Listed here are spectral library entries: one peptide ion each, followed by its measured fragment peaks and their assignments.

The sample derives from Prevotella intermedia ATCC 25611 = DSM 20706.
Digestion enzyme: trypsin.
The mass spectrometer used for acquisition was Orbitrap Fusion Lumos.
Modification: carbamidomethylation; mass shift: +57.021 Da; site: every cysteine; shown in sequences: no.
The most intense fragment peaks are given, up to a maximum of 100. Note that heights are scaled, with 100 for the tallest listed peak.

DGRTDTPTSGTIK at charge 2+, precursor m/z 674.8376
(129.102,35)[y1-H2O] (130.086,32)[y1-NH3] (131.081,3) (145.061,3)[a2] (147.112,80)[y1] (187.144,3)[int TI-CO] (199.107,3)[int TP] (215.138,2)[int TI] (218.113,4) (228.098,10)[int TSG-H2O]
(242.186,5)[y2-H2O] (246.108,5)[int TSG] (260.197,42)[y2] (312.130,6)[b3-NH3] (329.156,11)[b3] (361.244,11)[y3] (372.169,3)[b7 2+] (400.255,5)[y4-H2O] (413.687,6)[b8-H2O 2+] (416.214,3)
(418.266,13)[y4] (422.693,7)[b8 2+] (426.197,6) (430.204,11)[b4] (448.200,4) (457.204,11)[b9-H2O 2+] (466.209,6)[b9 2+] (476.711,4) (485.714,14)[b10-H2O 2+] (494.720,7)[b10 2+]
(505.297,15)[y5] (518.229,3) (522.241,4) (522.740,8) (523.734,3) (527.232,8) (531.247,4) (536.238,19)[b11-H2O 2+] (545.232,62)[b5] (545.745,13)
(578.783,9) (579.284,10) (580.302,3)[y11-NH3 2+] (589.316,4)[y6-NH3] (593.280,3) (595.309,5) (602.252,4) (606.346,3)[y6] (608.321,9)[y12-H2O 2+] (608.821,9)[y12-H2O 2+ isotope]
(617.325,81)[y12 2+] (617.826,100)[y12 2+ isotope] (628.268,5)[b6-H2O] (629.255,4)[b6-NH3] (634.812,2) (635.318,3) (643.818,4) (644.324,6) (646.278,41)[b6] (652.825,19)
(653.326,21) (656.827,6) (657.328,8) (665.833,66)[parent-H2O 2+] (666.333,95)[parent-H2O 2+ isotope] (676.843,10) (685.386,4)[y7-H2O] (703.397,25)[y7] (761.414,2) (800.351,5)
(804.444,31)[y8] (816.383,5)[a8] (826.366,3)[b8-H2O] (844.378,28)[b8] (903.413,3)[a9] (913.401,4)[b9-H2O] (919.470,5)[y9] (931.410,17)[b9] (956.437,3) (960.435,5)[a10]
(971.421,3) (974.454,4) (988.431,30)[b10] (1017.459,4) (1020.519,16)[y10] (1044.456,4) (1045.455,23) (1061.482,18)[a11] (1071.467,38)[b11-H2O] (1087.536,5)
(1089.478,65)[b11] (1130.538,3) (1156.559,3) (1158.541,4) (1159.540,5) (1174.567,36)[a12] (1184.552,5)[b12-H2O] (1202.562,36)[b12] (1220.577,5) (1221.574,6)
ID confidence: confident

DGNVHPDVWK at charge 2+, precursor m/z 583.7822
(84.080,23)[imm K-NH3] (87.055,8)[imm N] (101.107,5)[imm K] (110.071,27)[imm H] (120.080,9) (129.102,78)[y1-H2O] (130.086,26)[y1-NH3] (136.075,3) (147.112,46)[y1] (159.091,34)[imm W]
(159.113,3) (172.071,4)[int GN] (173.055,7)[b2] (175.119,3) (186.123,4) (187.087,4) (198.123,4) (199.107,5) (213.087,4)[int PD] (216.133,4)
(226.118,8) (235.118,3)[int HP] (237.134,4)[int VH] (244.129,3) (258.160,3)[int VW-CO] (259.103,4)[a3] (261.155,16) (269.088,7)[b3-H2O] (279.182,4) (286.154,3)[int VW]
(287.098,50)[b3] (288.082,5) (288.170,5) (297.191,3) (298.155,4) (312.155,12)[int PDV] (315.181,5)[y2-H2O] (315.203,4) (316.165,5)[y2-NH3] (332.135,3)
(333.192,35)[y2] (341.145,6) (350.145,4)[int HPD] (358.171,9)[a4] (379.135,5) (386.167,9)[b4] (391.202,13)[y6 2+] (408.198,4)[int GNVH] (408.225,8) (431.203,3)
(432.260,19)[y3] (440.738,5)[y7 2+] (449.214,6)[int VHPD] (450.210,3) (470.239,6) (478.204,14) (480.731,3) (495.231,24)[a5] (497.758,5)[y8 2+] (498.233,7)[int PDVW]
(505.214,2)[b5-H2O] (506.199,5)[b5-NH3] (523.226,49)[b5] (526.269,19)[y9 2+] (531.258,3) (531.754,4) (537.267,11) (547.287,11)[y4] (550.753,3) (574.777,5)[parent-H2O 2+]
(574.800,4) (575.270,13)[parent-NH3 2+] (575.796,4) (620.279,4)[b6] (630.345,9) (635.293,6) (644.340,100)[y5] (652.293,10) (671.273,3) (719.347,3)
(735.305,22)[b7] (759.387,6) (763.388,16)[y6-H2O] (765.378,8) (781.398,46)[y6] (791.383,5) (806.378,16)[a8] (816.364,3)[b8-H2O] (817.349,4)[b8-NH3] (834.373,36)[b8]
(852.409,26) (880.468,7)[y7] (905.414,3) (906.455,7) (951.476,18) (976.461,3) (992.458,6) (1020.464,11) (1021.478,12) (1038.508,41)
ID confidence: confident

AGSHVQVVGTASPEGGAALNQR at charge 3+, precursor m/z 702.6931
(129.102,2)[int VG-CO] (131.081,2)[int GT-CO] (157.097,4)[int VG] (159.076,4)[int GT] (175.119,5)[y1] (185.092,4)[int SP] (199.107,16)[int PE-CO] (199.180,22) (204.134,2) (212.102,3)
(227.102,20)[int PE] (227.175,15) (240.134,4) (284.124,7)[int PEG] (299.134,2) (303.177,4)[y2] (314.134,3)[int SPE] (317.146,2)[int GTAS] (325.162,2)[a4] (326.182,3)
(341.145,3)[int PEGG] (353.157,5)[b4] (375.717,5) (384.189,2) (389.714,6)[b8 2+] (400.193,3)[y3-NH3] (412.182,4)[int PEGGA] (417.220,13)[y3] (420.209,3) (424.229,7)[a5]
(445.746,2) (452.225,16)[b5] (459.743,14)[b10-H2O 2+] (468.748,5)[b10 2+] (469.250,5)[b10 2+ isotope] (481.264,3) (483.220,3)[int PEGGAA] (495.262,9)[b11-H2O 2+] (497.757,4)[y10-H2O 2+] (504.266,2)[b11 2+]
(506.762,64)[y10 2+] (521.257,3) (529.771,2) (530.304,17)[y4] (538.778,4)[b12-H2O 2+] (541.275,3)[y11-H2O 2+] (547.783,4)[b12 2+] (550.278,7)[y11 2+] (570.274,2) (573.307,2)
(580.283,22)[b6] (601.341,24)[y5] (608.315,2) (651.357,7)[a7] (661.339,4)[b7-H2O] (672.378,13)[y6] (679.351,44)[b7] (697.024,3)[parent-NH3 3+] (729.399,22)[y7] (736.373,2)
(742.375,2) (744.363,2)[b17-H2O 2+] (750.423,3)[a8] (760.410,2)[b8-H2O] (761.395,2)[b8-NH3] (762.364,3) (769.393,3)[y8-NH3] (770.402,3) (778.420,37)[b8] (786.421,91)[y8]
(819.413,2)[y17-NH3 2+] (834.403,3) (835.439,14)[b9] (837.426,4) (849.394,4) (890.450,2) (892.463,3) (897.451,9)[y9-H2O] (908.470,2) (915.463,41)[y9]
(918.478,16)[b10-H2O] (936.489,11)[b10] (963.437,6) (989.513,12)[y20 2+] (994.503,3)[y10-H2O] (995.492,7)[y10-NH3] (1007.525,11)[b11] (1012.515,100)[y10] (1058.542,2) (1059.534,2)
(1061.445,2) (1076.545,17)[b12-H2O] (1078.462,13) (1094.557,22)[b12] (1099.546,19)[y11] (1159.521,3) (1160.508,4) (1170.582,4)[y12] (1177.531,22) (1328.649,3)[y14]
ID confidence: confident

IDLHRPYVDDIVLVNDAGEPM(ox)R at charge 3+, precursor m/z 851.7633
(106.778,3) (110.071,10)[imm H] (120.080,13) (125.610,3) (129.102,32) (130.086,6) (136.075,20)[imm Y] (142.701,3) (147.113,8) (148.065,3)
(169.133,4) (175.119,7)[y1] (181.097,4) (183.113,3) (185.165,11)[int IV-CO] (192.947,3) (197.128,4) (199.179,4) (200.140,7) (201.124,5)[a2]
(201.271,3) (202.823,3) (213.160,6)[int IV] (214.119,4)[int VN] (226.117,4) (229.118,6)[b2] (248.895,4) (251.623,4) (260.197,8) (261.157,3)
(307.741,4) (332.161,4) (334.677,3) (336.121,4) (355.160,4)[int AGEP] (355.209,8)[y3-CH4SO] (356.115,5) (359.170,4) (374.173,3) (390.097,4)
(405.179,5) (407.232,6) (419.207,7)[y3] (487.250,5) (498.272,4) (498.749,12) (555.292,7)[b9 2+] (573.262,4) (604.305,4) (604.785,4)
(605.272,6)[y5] (612.311,16)[y6-CH4SO] (612.804,100)[b10 2+] (635.369,8) (641.362,5) (655.344,10) (655.850,10) (669.346,45)[b11 2+] (676.300,8) (698.339,5)
(718.881,33)[b12 2+] (727.336,11)[y7-CH4SO] (733.355,5) (741.324,5) (756.867,4) (775.421,6)[b13 2+] (791.334,6)[y7] (795.437,5) (813.068,5) (820.403,12)
(841.380,30)[y8-CH4SO] (857.405,5) (863.388,5) (905.376,20)[y8] (919.417,5) (924.435,7) (927.400,6) (940.448,22)[y9-CH4SO] (966.245,5) (996.481,7)
(1004.453,11)[y9] (1008.472,5) (1021.496,5) (1053.531,22)[y10-CH4SO] (1065.497,8) (1098.506,5) (1109.573,5)[b9] (1110.557,5) (1117.530,10)[y10] (1127.496,4)
(1142.547,5) (1152.600,8)[y11-CH4SO] (1219.610,5) (1224.598,29)[b10] (1311.631,5) (1312.613,6) (1337.685,19)[b11] (1408.759,4)[a12] (1436.751,12)[b12] (1549.827,7)[b13]
ID confidence: confident

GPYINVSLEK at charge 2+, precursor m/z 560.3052
(84.080,3)[imm K-NH3] (86.096,28)[imm L/I] (94.014,2) (96.606,2) (97.377,2) (108.132,2) (110.071,7) (116.226,2) (117.414,2) (118.992,2)
(120.080,5) (127.086,24)[a2] (129.102,11)[y1-H2O] (130.086,5)[y1-NH3] (131.589,3) (136.070,4) (136.075,73)[imm Y] (143.205,2) (145.097,15) (147.113,11)[y1]
(155.081,32)[b2] (157.126,4) (157.133,48) (161.127,3) (173.092,24) (175.119,8) (178.245,7) (183.149,11) (185.128,28) (186.123,5)[int NV-CO]
(189.579,3) (192.501,3) (199.180,11) (201.123,7)[int SL] (209.662,3) (211.145,4) (214.119,4)[int NV] (219.149,4) (227.175,6) (228.134,4)[int IN]
(229.118,5) (231.990,3) (233.128,8)[int PY-CO] (249.159,9) (253.093,4) (258.144,4)[y2-H2O] (261.125,3)[int PY] (263.968,3) (276.155,3)[y2] (290.150,6)[a3]
(290.969,4) (291.134,4) (307.788,4) (308.325,3) (310.176,4) (318.145,17)[b3] (336.156,4) (365.777,3) (366.178,11) (387.121,3)
(389.238,4)[y3] (393.229,37) (403.234,5) (424.220,8) (446.275,8) (446.747,6) (474.761,11) (476.273,11)[y4] (503.760,4) (523.286,9)[y9-NH3 2+]
(532.294,6) (543.273,5) (575.316,23) (638.314,7) (655.357,19) (688.398,16) (689.387,24)[y6] (709.352,15) (754.423,8) (755.426,9)
(780.396,3) (785.452,100) (785.535,5) (795.432,6) (802.466,23)[y7] (824.377,38) (836.443,4) (893.476,4) (894.489,4) (937.462,37)
(948.514,10) (965.531,16)[y8] (1002.251,3)
ID confidence: confident

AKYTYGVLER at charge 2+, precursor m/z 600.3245
(129.102,66) (136.076,5)[imm Y] (155.118,2) (173.128,21) (175.119,7)[y1] (183.113,4)[b2-NH3] (200.139,25)[b2] (201.123,9) (237.123,2)[int YT-CO] (247.144,2)
(265.118,2)[int YT] (269.124,1) (272.160,1) (274.156,1) (291.133,1) (292.165,1)[int KY] (304.162,1)[y2] (320.160,7)[int YGV] (335.208,1)[a3] (340.161,1)
(345.192,7)[b3-H2O] (346.175,1)[b3-NH3] (363.203,11)[b3] (384.152,1) (400.219,2)[y3-NH3] (403.198,2) (417.246,3)[y3] (421.208,4)[int TYGV] (446.240,1)[b4-H2O] (464.250,3)[b4]
(469.241,2) (486.267,21) (516.315,1)[y4] (555.800,2)[y9-H2O 2+] (556.298,3) (564.805,8)[y9 2+] (573.335,20)[y5] (584.270,2) (591.319,4)[parent-H2O 2+] (627.315,1)[b5]
(727.408,1) (736.398,26)[y6] (793.419,1) (814.440,4) (819.435,1)[y7-H2O] (837.445,50)[y7] (847.431,1) (929.468,6) (956.485,1) (982.497,6)[y8-H2O]
(1000.508,100)[y8]
ID confidence: confident